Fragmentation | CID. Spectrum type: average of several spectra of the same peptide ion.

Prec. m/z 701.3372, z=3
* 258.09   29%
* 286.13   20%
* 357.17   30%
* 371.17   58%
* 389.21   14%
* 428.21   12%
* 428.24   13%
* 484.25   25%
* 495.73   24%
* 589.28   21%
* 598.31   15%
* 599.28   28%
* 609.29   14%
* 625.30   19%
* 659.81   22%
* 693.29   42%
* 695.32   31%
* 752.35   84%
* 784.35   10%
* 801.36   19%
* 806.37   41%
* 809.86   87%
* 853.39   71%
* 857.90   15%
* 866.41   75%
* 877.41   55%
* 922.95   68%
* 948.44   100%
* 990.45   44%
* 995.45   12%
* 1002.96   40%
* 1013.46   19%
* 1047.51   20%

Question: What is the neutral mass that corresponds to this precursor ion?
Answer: 2100.990 Da, calculated as (m/z − 1.00728) × 3.

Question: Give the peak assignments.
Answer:
ion	m/z
b2+	258.09
internal IDG	286.13
b3+	371.17
y3+	389.21
b4+	484.25
y8++	495.73
y5+	589.28
b5+	599.28
y11++	609.29
b12++	625.30
y12++	659.81
p-H2O+++	695.32
y6+	752.35
b7+	784.35
y15++	809.86
y7+	853.39
y16-NH3++	857.90
y16++	866.41
y17++	922.95
y8+	990.45
b10-H2O+	995.45
y18++	1002.96
b10+	1013.46

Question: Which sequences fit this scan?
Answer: PC[+57.0215]LIDGQTGAVHTYAEVDR [very high]

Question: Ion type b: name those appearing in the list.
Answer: b2, b3, b4, b5, b7, b10 and b12.

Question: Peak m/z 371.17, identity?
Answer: The m/z 371.17 peak is b3+, meaning the first 3 residues (PCL), charge 1+.

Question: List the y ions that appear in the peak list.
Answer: y3, y5, y6, y7, y8, y11, y12, y15, y16, y17 and y18.